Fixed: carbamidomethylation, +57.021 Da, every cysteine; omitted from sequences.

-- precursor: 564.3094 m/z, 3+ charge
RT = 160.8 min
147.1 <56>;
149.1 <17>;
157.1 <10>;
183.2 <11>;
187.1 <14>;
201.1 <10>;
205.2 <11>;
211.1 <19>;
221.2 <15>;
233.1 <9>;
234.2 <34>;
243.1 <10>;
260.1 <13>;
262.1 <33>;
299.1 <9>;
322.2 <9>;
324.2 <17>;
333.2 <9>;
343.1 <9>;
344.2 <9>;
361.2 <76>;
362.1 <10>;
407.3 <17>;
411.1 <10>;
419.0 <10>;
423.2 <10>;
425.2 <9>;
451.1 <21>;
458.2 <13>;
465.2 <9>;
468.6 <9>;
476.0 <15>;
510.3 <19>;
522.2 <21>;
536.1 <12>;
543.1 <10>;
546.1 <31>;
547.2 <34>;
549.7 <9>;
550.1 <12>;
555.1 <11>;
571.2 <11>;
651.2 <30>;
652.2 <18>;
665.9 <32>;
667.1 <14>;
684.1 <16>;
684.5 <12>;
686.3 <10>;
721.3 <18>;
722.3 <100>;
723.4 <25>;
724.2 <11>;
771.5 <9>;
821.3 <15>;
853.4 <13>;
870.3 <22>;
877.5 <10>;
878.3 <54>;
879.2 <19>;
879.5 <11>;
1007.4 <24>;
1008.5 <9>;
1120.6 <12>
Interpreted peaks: 147.1 y1+ +K | 260.1 y2+ +I | 522.2 y4+ +DF | 651.2 y5+ +Q(deam) | 722.3 y6+ +A | 821.3 y7+ +V | 411.1 y7++ | 878.3 y8+ +G | 1007.4 y9+ +E | 1120.6 y10+ +L | 665.9 y12++ +PL | 262.1 b2+ +NF | 361.2 b3+ +V | 458.2 b4+ +P | 571.2 b5+ +L | 684.5 b6+ +L | 870.3 b8+ +EG | 243.1 y2-NH3+ | 343.1 b3-H2O+ | 234.2 a2+ | 333.2 a3+ | 407.3 y3+ or b7++ | 362.1 b3+ isotope | 723.4 y6+ isotope | 879.2 y8+ isotope | 1008.5 y9+ isotope
Possible sequences:
  NFVPLLEGVAQ(deam)DFIK | 99%
Modifications: deamidation on Q11 | Chemical formula: C80H123N17O23 | Monoisotopic mass: 1689.8978 Da | Precursor error: +5.1 ppm | Intensity explained: 57% | Cleavages seen: 12 of 14 | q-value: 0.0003 | Organism: Mus musculus | Observed mass: 1689.906 Da

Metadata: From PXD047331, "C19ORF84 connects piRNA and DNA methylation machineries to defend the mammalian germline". Derived from Mus musculus. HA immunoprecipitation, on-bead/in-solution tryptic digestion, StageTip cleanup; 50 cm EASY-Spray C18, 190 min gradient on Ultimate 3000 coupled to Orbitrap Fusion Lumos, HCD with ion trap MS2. enzyme=trypsin. Mass spectrometer: Orbitrap Fusion Lumos. Fragmentation method: HCD. Fragment tolerance: 0.5 m/z.